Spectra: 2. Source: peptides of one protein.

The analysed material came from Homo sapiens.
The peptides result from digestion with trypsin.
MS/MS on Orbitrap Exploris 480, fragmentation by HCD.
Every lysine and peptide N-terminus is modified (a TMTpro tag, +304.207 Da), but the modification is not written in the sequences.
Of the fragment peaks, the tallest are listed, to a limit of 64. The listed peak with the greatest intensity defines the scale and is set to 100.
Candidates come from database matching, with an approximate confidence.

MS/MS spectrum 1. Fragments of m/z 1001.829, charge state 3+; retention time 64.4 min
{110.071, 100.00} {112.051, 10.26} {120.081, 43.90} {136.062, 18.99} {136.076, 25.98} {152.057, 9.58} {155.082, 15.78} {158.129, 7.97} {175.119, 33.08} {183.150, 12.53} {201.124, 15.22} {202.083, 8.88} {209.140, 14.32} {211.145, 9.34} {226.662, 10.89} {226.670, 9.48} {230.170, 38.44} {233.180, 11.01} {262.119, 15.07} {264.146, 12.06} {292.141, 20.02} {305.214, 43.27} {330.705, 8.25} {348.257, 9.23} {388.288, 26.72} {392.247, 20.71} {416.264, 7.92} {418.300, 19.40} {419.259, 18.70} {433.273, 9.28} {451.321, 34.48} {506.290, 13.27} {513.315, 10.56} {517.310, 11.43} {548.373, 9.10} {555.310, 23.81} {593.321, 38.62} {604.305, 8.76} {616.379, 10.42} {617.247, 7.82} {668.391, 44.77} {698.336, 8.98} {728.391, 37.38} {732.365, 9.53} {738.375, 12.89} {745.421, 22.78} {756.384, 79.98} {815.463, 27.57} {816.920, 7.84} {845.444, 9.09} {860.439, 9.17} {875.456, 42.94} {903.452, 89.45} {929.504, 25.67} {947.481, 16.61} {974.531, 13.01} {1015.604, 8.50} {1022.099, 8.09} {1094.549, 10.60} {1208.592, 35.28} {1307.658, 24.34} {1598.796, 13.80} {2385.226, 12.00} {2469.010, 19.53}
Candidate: SYLFNIM(ox)DTPGHVNFSDEVTAGLR
Assignment confidence: near certain
Ions assigned:
{110.071, 100.00}(imm H) {112.051, 10.26}(?) {120.081, 43.90}(imm F) {136.062, 18.99}(?) {136.076, 25.98}(imm Y) {152.057, 9.58}(?) {155.082, 15.78}(?) {158.129, 7.97}(?) {175.119, 33.08}(y1) {183.150, 12.53}(?) {201.124, 15.22}(?) {202.083, 8.88}(?) {209.140, 14.32}(?) {211.145, 9.34}(?) {226.662, 10.89}(?) {226.670, 9.48}(?) {230.170, 38.44}(?) {233.180, 11.01}(?) {262.119, 15.07}(?) {264.146, 12.06}(?) {292.141, 20.02}(int(PGH)) {305.214, 43.27}(cleaved tag) {330.705, 8.25}(?) {348.257, 9.23}(?) {388.288, 26.72}(?) {392.247, 20.71}(b1) {416.264, 7.92}(y4) {418.300, 19.40}(?) {419.259, 18.70}(?) {433.273, 9.28}(?) {451.321, 34.48}(?) {506.290, 13.27}(?) {513.315, 10.56}(?) {517.310, 11.43}(y5) {548.373, 9.10}(?) {555.310, 23.81}(b2) {593.321, 38.62}(?) {604.305, 8.76}(?) {616.379, 10.42}(y6) {617.247, 7.82}(?) {668.391, 44.77}(b3) {698.336, 8.98}(?) {728.391, 37.38}(y7-NH3) {732.365, 9.53}(?) {738.375, 12.89}(?) {745.421, 22.78}(y7) {756.384, 79.98}(?) {815.463, 27.57}(b4) {816.920, 7.84}(?) {845.444, 9.09}(?) {860.439, 9.17}(?) {875.456, 42.94}(?) {903.452, 89.45}(?) {929.504, 25.67}(b5) {947.481, 16.61}(y9) {974.531, 13.01}(?) {1015.604, 8.50}(?) {1022.099, 8.09}(?) {1094.549, 10.60}(y10) {1208.592, 35.28}(y11) {1307.658, 24.34}(y12) {1598.796, 13.80}(y15) {2385.226, 12.00}(?) {2469.010, 19.53}(?)

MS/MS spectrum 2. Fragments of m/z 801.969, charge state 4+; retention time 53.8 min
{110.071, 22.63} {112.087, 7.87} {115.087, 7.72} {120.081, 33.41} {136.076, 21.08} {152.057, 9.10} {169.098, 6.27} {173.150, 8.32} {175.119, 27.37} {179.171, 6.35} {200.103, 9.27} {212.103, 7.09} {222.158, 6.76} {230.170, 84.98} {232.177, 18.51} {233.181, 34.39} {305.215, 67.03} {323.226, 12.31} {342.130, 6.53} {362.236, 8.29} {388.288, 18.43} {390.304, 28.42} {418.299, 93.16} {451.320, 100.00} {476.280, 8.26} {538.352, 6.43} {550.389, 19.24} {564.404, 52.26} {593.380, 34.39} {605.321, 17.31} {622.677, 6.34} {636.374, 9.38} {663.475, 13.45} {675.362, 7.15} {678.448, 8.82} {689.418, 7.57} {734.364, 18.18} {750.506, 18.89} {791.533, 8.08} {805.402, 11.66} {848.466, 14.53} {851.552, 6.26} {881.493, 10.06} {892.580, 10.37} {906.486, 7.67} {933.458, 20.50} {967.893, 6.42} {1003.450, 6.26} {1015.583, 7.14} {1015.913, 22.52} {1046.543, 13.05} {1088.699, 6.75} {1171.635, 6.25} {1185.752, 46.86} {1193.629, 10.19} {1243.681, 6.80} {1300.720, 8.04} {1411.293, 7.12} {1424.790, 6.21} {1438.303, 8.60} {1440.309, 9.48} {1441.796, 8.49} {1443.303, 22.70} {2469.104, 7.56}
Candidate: GNEEAQIFRPLKFNTTSVIK
Assignment confidence: near certain
Ions assigned:
{110.071, 22.63}(?) {112.087, 7.87}(imm R-NH3) {115.087, 7.72}(?) {120.081, 33.41}(imm F) {136.076, 21.08}(?) {152.057, 9.10}(?) {169.098, 6.27}(?) {173.150, 8.32}(?) {175.119, 27.37}(?) {179.171, 6.35}(?) {200.103, 9.27}(?) {212.103, 7.09}(?) {222.158, 6.76}(?) {230.170, 84.98}(?) {232.177, 18.51}(?) {233.181, 34.39}(?) {305.215, 67.03}(cleaved tag) {323.226, 12.31}(?) {342.130, 6.53}(?) {362.236, 8.29}(b1) {388.288, 18.43}(?) {390.304, 28.42}(?) {418.299, 93.16}(?) {451.320, 100.00}(y1) {476.280, 8.26}(b2) {538.352, 6.43}(?) {550.389, 19.24}(?) {564.404, 52.26}(y2) {593.380, 34.39}(?) {605.321, 17.31}(b3) {622.677, 6.34}(?) {636.374, 9.38}(?) {663.475, 13.45}(y3) {675.362, 7.15}(b9++) {678.448, 8.82}(?) {689.418, 7.57}(?) {734.364, 18.18}(b4) {750.506, 18.89}(y4) {791.533, 8.08}(?) {805.402, 11.66}(b5) {848.466, 14.53}(?) {851.552, 6.26}(y5) {881.493, 10.06}(?) {892.580, 10.37}(?) {906.486, 7.67}(?) {933.458, 20.50}(b6) {967.893, 6.42}(?) {1003.450, 6.26}(?) {1015.583, 7.14}(?) {1015.913, 22.52}(?) {1046.543, 13.05}(b7) {1088.699, 6.75}(?) {1171.635, 6.25}(?) {1185.752, 46.86}(?) {1193.629, 10.19}(?) {1243.681, 6.80}(?) {1300.720, 8.04}(?) {1411.293, 7.12}(?) {1424.790, 6.21}(?) {1438.303, 8.60}(?) {1440.309, 9.48}(?) {1441.796, 8.49}(?) {1443.303, 22.70}(?) {2469.104, 7.56}(?)

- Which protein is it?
  116 kDa U5 small nuclear ribonucleoprotein component (EFTUD2, Q15029).

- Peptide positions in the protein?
  SYLFNIMDTPGHVNFSDEVTAGLR (197-220), GNEEAQIFRPLKFNTTSVIK (570-589).

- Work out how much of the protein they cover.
  44 of 972 residues covered (5%).